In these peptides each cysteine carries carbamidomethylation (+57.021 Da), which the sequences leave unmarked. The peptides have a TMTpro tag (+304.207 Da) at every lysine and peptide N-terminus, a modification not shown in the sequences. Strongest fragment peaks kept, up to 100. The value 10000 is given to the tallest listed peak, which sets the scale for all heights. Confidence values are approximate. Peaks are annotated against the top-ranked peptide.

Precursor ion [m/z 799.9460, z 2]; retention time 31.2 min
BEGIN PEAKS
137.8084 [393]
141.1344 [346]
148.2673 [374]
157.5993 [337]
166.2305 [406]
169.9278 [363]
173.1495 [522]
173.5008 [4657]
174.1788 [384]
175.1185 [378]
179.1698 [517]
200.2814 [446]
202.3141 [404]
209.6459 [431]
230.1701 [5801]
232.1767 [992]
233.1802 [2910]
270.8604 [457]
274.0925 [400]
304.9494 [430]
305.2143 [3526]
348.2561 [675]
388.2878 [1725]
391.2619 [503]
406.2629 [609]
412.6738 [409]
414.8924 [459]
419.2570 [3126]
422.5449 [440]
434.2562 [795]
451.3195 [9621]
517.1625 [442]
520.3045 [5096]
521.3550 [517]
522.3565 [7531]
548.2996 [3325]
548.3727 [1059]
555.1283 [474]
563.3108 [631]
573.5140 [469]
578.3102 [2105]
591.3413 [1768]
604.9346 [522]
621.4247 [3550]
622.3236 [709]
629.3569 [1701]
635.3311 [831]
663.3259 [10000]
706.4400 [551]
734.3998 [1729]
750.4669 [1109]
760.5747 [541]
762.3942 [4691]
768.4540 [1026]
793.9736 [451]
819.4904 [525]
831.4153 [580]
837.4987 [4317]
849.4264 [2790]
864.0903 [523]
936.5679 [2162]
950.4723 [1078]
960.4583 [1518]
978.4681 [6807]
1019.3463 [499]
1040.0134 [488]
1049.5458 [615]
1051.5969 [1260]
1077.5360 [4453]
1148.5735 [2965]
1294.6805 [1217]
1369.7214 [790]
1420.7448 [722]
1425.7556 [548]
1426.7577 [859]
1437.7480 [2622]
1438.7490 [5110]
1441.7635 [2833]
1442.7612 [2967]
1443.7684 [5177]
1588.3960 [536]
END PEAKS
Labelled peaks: intact tag (305.2143), a1+ (391.2619), b1+ (419.2570), y1+ (451.3195), a2+ (520.3045), y2+ (522.3565), b2+ (548.2996), y3+ (621.4247), a3+ (635.3311), b3+ (663.3259), a4+ (734.3998), y4+ (750.4669), b4+ (762.3942), y5-H2O+ (819.4904), b5-H2O+ (831.4153), y5+ (837.4987), b5+ (849.4264), y6+ (936.5679), a6+ (950.4723), b6-H2O+ (960.4583), b6+ (978.4681), a7+ (1049.5458), y7+ (1051.5969), b7+ (1077.5360), b8+ (1148.5735)
Matches:
1) NEDVSEVAK	secure, 99%
PTMs: only the fixed ones | Matched intensity: 57% | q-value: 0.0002 | Source protein: Sodium-dependent serotonin transporter (Slc6a4, P31652) | Position in protein: 391-399 | Species: Rattus norvegicus | Observed mass: 1597.877 Da

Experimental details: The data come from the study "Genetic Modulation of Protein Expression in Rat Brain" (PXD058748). Sample origin: Rattus norvegicus. Sample details: material: whole brain. Proteolysis was carried out with trypsin. Precursors were fragmented using HCD; instrument: Orbitrap Fusion.